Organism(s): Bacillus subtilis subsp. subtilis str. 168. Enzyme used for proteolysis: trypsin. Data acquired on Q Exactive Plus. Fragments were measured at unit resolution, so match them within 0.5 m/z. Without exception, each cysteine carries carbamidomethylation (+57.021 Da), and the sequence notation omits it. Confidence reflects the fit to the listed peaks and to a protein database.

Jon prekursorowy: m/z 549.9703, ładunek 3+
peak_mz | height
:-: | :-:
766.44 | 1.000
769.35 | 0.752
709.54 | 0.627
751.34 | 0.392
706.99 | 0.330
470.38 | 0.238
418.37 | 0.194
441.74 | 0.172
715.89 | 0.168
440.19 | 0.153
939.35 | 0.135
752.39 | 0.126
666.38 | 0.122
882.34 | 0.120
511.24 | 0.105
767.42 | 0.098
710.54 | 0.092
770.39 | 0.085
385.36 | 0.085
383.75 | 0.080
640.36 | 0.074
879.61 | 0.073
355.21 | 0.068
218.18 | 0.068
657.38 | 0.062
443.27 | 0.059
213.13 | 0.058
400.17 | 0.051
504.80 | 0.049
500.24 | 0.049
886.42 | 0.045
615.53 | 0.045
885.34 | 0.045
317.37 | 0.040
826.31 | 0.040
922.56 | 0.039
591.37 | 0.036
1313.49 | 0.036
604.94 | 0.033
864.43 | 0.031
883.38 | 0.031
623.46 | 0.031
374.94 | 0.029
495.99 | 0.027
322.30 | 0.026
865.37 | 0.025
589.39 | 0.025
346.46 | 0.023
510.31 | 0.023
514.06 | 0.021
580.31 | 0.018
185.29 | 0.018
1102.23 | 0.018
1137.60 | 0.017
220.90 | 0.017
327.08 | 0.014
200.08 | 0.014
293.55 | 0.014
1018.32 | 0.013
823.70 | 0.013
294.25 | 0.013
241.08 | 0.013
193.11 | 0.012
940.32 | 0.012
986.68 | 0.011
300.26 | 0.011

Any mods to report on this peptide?
None.

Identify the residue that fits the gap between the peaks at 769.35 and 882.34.
The residue matching the gap of 112.99 is leucine or isoleucine (L/I), residue mass 113.08.

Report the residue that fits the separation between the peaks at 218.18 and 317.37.
The distance between the peaks is 99.19, which fits the residue mass of valine (V), 99.07.

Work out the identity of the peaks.
- 218.18: y2
- 317.37: y3
- 418.37: y4
- 709.54: y6
- 355.21: y6(2+)
- 766.44: y7
- 383.75: y7(2+)
- 879.61: y8
- 504.80: y9(2+)
- 1137.60: y10
- 604.94: y11(2+)
- 213.13: b2
- 511.24: b5
- 640.36: b6
- 769.35: b7
- 385.36: b7(2+)
- 882.34: b8
- 441.74: b8(2+)
- 939.35: b9
- 470.38: b9(2+)
- 666.38: b12(2+)
- 715.89: b13(2+)
- 751.34: b14(2+)
- 400.17: y4-18
- 623.46: b6-17
- 864.43: b8-18
- 922.56: b9-17
- 657.38: b12-18(2+)
- 706.99: b13-18(2+)
- 440.19: b4 or y8(2+)
- 710.54: y6 M+1
- 767.42: y7 M+1
- 770.39: b7 M+1
- 883.38: b8 M+1
- 940.32: b9 M+1

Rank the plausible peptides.
  VINIAEELGYQTVAK - firm

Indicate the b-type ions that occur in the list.
b2, b5, b6, b7, b8, b9, b12, b13 and b14.